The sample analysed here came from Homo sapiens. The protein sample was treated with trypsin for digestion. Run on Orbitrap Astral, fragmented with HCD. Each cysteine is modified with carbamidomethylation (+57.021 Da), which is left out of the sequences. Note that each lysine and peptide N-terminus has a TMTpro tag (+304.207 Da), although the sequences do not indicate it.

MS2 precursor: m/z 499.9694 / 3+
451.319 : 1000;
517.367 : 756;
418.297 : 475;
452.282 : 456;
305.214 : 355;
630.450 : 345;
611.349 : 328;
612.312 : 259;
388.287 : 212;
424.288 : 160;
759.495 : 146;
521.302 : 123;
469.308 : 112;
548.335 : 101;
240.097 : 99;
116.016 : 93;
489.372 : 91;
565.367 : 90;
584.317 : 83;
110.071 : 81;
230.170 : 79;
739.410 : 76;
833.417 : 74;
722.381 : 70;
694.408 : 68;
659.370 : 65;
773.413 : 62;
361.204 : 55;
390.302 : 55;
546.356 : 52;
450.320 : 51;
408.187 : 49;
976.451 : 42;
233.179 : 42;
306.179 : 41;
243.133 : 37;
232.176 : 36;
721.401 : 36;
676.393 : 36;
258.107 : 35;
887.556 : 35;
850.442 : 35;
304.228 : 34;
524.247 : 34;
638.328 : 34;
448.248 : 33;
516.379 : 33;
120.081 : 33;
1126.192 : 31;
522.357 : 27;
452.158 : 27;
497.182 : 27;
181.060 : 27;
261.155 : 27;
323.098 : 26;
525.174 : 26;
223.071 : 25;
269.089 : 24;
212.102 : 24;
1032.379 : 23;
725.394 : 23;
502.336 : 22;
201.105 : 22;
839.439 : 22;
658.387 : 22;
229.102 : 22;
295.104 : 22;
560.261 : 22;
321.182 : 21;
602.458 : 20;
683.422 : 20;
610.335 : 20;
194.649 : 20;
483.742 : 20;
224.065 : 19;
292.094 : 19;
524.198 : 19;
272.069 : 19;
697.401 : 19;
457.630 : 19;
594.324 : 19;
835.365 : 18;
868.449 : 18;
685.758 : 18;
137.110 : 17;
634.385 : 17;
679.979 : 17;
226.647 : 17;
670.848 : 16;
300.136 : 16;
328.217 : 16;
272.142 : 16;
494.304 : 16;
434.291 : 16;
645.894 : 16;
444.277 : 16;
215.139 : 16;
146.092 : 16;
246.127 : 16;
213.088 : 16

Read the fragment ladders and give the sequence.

The precursor at m/z 499.9694 with charge 3+ has a neutral mass of 1496.886 Da.

y ladder, read from the C-terminal end, beginning with water plus a proton (19.018):
y1 451.319: +432.301 = K(+304.21)
y2 611.349: +160.030 = C(+57.02)
y3 739.410: +128.061 = Q
y4 868.449: +129.039 = E
Beyond the last y ion, up to the whole peptide (MH+): 629.44 = a gap that this step does not resolve

From a start of one proton (1.007), the b ions read from the N-terminal end:
b1 418.297: +417.290 = L/I with the terminal +304.21
b2 517.367: +99.070 = V
b3 630.450: +113.083 = L/I
b4 759.495: +129.045 = E
b5 887.556: +128.061 = Q
Taking water and the last b ion from MH+ leaves 592.33 = a gap that may be C(+57.02) + K(+304.21) (this step gives no order)

Record: peptide LVIEQCK, matched; mass 1496.888 Da, calculated. These steps cannot tell L from I.

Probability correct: 0.99
Fragment matches: 451.319 y(1); 517.367 b(2); 418.297 b(1); 305.214 cleaved tag; 630.450 b(3); 611.349 y(2); 759.495 b(4); 240.097 internal EQ-H2O; 489.372 a(2); 739.410 y(3); 722.381 y(3)-NH3; 390.302 a(1); 306.179 y(2)++; 243.133 internal IE; 721.401 y(3)-H2O; 258.107 internal EQ; 887.556 b(5); 850.442 y(4)-H2O; 602.458 a(3); 594.324 y(2)-NH3; 868.449 y(4); 434.291 y(1)-NH3; 215.139 internal IE-CO